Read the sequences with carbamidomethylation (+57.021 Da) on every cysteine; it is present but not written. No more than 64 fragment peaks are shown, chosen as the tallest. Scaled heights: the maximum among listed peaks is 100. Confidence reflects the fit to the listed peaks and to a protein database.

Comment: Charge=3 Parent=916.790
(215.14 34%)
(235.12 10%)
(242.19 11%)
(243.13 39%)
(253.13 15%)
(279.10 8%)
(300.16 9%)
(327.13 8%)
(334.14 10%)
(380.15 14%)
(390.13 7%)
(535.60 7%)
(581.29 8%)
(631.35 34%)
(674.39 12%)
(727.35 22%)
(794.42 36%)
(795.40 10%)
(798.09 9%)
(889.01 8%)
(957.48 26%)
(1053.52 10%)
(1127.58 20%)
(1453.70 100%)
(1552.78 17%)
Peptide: IEYDTFGELKVPNDK[Acetyl]YYGAQTVR
ID confidence: good
Mods: acetylation on K15
Molecular formula: C125H186N30O40
Calculated mass: 2747.3443 Da
Bonds covered: 7 of 22
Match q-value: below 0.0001
Peak labels:
mz,ion
215.14,a2
242.19,int(LK)
243.13,b2
300.16,int(GEL)
327.13,int(YY)
334.14,int(FGE)
380.15,int(YDT)
631.35,y6
727.35,y12^2+
794.42,y7
957.48,y8
1127.58,y9
1453.70,y12
1552.78,y13

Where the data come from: The sample was sourced from Homo sapiens. Conditions of this sample: strain: SGBS; material: differentiating adipocytes (cells); treatment: adipogenic differentiation; extract: acetyl-lysine immunoaffinity enriched peptides. The peptides result from digestion with trypsin. Instrument: Q Exactive HF.